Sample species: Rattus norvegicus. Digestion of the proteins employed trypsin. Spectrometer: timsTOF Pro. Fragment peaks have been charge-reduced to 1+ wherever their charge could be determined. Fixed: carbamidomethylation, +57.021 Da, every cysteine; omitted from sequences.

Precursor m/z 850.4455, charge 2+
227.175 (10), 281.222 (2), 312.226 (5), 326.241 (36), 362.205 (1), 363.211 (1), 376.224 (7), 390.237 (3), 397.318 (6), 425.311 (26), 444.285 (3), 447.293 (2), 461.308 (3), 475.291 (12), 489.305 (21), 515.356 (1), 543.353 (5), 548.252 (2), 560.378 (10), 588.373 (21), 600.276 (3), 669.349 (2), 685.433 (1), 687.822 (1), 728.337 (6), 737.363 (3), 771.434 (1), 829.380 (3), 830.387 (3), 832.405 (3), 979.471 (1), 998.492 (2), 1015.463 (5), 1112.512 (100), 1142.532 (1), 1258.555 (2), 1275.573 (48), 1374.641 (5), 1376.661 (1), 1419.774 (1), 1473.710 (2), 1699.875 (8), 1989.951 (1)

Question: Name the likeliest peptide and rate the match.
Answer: LLVVYPWTQRYFD
How sure: 99%
Runners-up: n/a

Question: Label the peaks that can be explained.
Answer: 1112.51 = y8+; 1275.57 = y9+; 326.24 = b3+; 425.31 = b4+; 588.37 = b5+; 475.29 = internal-LVVY; 227.18 = b2+; 560.38 = a5+; 1699.88 = p+; 397.32 = a4+; 728.34 = y5+; 1374.64 = y10+; 1015.46 = y7+; 312.23 = internal-LVV; 737.36 = y11++; 832.41 = internal-PWTQRY; 600.28 = y4+; 829.38 = y6+; 1258.56 = y9-NH3+; 548.25 = y8-NH3++; 669.35 = internal-PWTQR; 1473.71 = y11+; 1419.77 = b11+; 685.43 = b6+; 687.82 = y10++; 362.21 = internal-VVY

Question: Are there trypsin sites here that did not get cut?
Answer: n = 1; after R10.

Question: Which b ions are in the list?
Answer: b2, b3, b4, b5, b6 and b11.